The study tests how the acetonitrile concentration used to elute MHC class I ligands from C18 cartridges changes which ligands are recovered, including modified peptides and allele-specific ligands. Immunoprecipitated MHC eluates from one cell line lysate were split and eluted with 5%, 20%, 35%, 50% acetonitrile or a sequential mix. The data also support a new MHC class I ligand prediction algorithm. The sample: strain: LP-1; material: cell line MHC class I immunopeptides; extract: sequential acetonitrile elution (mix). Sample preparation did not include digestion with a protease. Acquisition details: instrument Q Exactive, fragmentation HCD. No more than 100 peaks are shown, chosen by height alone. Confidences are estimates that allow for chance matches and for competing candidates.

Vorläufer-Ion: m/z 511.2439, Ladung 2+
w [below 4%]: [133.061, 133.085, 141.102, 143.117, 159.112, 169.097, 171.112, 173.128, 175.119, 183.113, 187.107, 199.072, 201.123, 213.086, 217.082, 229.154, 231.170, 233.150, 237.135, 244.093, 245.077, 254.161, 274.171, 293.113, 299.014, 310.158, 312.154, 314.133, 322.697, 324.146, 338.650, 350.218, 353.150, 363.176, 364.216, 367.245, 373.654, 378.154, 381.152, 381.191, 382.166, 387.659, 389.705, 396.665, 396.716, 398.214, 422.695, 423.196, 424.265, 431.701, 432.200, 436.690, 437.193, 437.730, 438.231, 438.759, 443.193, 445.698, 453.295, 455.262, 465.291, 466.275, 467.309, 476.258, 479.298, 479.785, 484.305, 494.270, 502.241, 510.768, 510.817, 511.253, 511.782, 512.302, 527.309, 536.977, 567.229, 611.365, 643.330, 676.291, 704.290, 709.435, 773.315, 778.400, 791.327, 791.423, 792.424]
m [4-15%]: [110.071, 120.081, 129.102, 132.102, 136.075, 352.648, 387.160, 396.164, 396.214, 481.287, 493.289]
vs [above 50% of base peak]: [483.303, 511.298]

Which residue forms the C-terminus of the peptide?
Leucine or isoleucine, written L/I.

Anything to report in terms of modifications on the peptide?
Nope.

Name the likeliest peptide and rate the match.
{"DQHWHSVL": "very high"}

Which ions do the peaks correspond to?
132.102 y(1) +L
231.170 y(2) +V
455.262 y(4) +HS
778.400 y(6) +HW
389.705 y(6)++
244.093 b(2) +DQ
381.152 b(3) +H
567.229 b(4) +W
704.290 b(5) +H
352.648 b(5)++
791.327 b(6) +S
396.164 b(6)++
445.698 b(7)++ +V
773.315 b(6)-H2O
387.160 b(6)-H2O++
436.690 b(7)-H2O++
676.291 a(5)
502.241 precursor-H2O++
110.071 imm(H)
353.150 b(5)++ iso1
387.659 b(6)-H2O++ iso1
396.665 b(6)++ iso1
437.193 b(7)-H2O++ iso1

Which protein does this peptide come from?
Contactin-associated protein-like 3B (CNTNAP3B, Q96NU0), residues 269 to 276; the same sequence is also encoded elsewhere (other genes: 3).

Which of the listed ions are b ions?
b2, b3, b4, b5, b6 and b7.